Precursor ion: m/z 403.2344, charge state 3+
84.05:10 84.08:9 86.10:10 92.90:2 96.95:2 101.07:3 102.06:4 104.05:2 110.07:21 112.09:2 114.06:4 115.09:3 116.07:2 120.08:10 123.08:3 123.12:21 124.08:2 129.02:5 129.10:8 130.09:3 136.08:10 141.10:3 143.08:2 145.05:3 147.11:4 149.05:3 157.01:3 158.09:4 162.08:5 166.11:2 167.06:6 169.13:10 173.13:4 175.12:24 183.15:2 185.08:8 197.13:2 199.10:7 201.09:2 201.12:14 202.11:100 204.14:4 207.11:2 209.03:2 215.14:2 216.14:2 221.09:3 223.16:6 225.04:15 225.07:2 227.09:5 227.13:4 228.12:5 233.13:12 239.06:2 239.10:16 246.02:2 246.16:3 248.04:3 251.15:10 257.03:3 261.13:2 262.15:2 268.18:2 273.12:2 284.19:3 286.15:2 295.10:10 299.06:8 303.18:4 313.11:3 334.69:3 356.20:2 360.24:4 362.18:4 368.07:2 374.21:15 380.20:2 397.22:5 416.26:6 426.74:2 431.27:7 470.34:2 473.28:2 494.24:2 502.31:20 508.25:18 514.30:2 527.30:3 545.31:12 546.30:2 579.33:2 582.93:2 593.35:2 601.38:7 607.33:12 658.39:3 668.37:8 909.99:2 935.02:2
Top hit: HIEQVVAAGRK (very high)
Modifications: none | Formula: C52H90N18O15 | Calculated monoisotopic mass: 1206.6833 Da | Error: -1.6 ppm | Share of listed intensity explained: 27% | Bond coverage: 8 of 10 | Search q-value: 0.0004 | Source protein: histidine kinase (NITMOv2_0173, A0A0K2G6N9) | Organism: Nitrospira moscoviensis | Residues whose order the peaks leave open: H1-I2, G9-R10
Identified fragments:
147.11 y1
360.24 y3
431.27 y4
216.14 y4 2+
502.31 y5
601.38 y6
251.15 b2
380.20 b3
508.25 b4
607.33 b5
129.10 y1-H2O
130.09 y1-NH3
527.30 y10-NH3 2+
362.18 b3-H2O
223.16 a2
356.20 internal AAGR
84.05 immonium E-H2O
84.08 immonium K-NH3
86.10 immonium L/I
101.07 immonium Q
102.06 immonium E
110.07 immonium H
112.09 immonium R-NH3

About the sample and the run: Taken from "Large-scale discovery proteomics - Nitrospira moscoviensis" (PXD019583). Taxonomy: Nitrospira moscoviensis. The sample: strain: M-1; genome: NZ_CP011801.1; material: cells; medium: NOB mineral salts medium with nitrite; setting: membrane bioreactor, steady state; extract: membrane protein fraction (DDM solubilised). Peptides were produced with trypsin as the protease. Which instrument? Q Exactive.